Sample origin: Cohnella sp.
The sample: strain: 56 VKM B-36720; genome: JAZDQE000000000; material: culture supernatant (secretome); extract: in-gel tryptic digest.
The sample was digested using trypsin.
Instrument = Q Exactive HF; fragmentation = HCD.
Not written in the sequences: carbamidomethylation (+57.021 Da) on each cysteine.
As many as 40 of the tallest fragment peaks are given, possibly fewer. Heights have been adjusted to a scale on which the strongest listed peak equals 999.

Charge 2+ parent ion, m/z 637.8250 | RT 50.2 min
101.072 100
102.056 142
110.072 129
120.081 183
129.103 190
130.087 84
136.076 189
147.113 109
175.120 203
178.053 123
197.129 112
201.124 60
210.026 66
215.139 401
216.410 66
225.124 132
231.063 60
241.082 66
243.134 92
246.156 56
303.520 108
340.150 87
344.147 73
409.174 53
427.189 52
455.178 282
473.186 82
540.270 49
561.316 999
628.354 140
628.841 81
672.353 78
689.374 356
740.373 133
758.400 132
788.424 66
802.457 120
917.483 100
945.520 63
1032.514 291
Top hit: ELDDLQPFAAR - 99%
Molecular formula: C56H87N15O19 | Explained intensity: 65% | Backbone bonds with an ion: 7 of 10 | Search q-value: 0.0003
Ions assigned: imm(Q) (101.072), a1 (102.056), imm(F) (120.081), y1 (175.120), a2 (215.139), b2-H2O (225.124), internal-DD (231.063), b2 (243.134), y2 (246.156), b3-H2O (340.150), internal-LDD (344.147), b4-H2O (455.178), b4 (473.186), y5 (561.316), y6-NH3 (672.353), y6 (689.374), y7 (802.457), y8 (917.483), y9 (1032.514)